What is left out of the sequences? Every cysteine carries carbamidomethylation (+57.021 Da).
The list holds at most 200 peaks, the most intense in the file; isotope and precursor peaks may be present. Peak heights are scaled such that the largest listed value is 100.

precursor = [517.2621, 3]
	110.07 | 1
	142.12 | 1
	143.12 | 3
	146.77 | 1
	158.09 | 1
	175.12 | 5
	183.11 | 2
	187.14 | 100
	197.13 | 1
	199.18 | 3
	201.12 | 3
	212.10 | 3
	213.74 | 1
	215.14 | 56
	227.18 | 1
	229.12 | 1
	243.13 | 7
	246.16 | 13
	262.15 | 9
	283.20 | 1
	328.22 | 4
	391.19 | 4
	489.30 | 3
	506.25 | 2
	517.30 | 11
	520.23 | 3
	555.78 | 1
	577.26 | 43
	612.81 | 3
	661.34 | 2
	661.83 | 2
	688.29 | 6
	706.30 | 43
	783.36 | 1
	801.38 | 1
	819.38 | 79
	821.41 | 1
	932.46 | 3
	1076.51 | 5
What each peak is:
246.16 → y2
175.12 → y1
201.12 → a2
612.81 → y10²⁺
506.25 → y8²⁺
661.83 → y11²⁺ 13C
661.34 → y11²⁺
555.78 → y9²⁺
229.12 → b2
158.09 → y1-NH3
110.07 → immonium H
Top candidate: LDPNVHEIRDDAR
Certainty: strong
Modified residues: none
Formula: C64H104N22O23
Theoretical neutral mass: 1548.7645 Da
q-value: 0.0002
Order not fixed by the main ion series: L1-D2, H6-D11
Probable co-eluting peptide: TLLEGEESR/2 at m/z 517.26, with b2 215.14, y2 262.15, b3 328.22, y3 391.19, y4 520.23, y5 577.26, y6 706.30, y7 819.38

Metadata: Origin (species): Microbacterium sp. The digestion used trypsin. Data were collected on Q Exactive HF.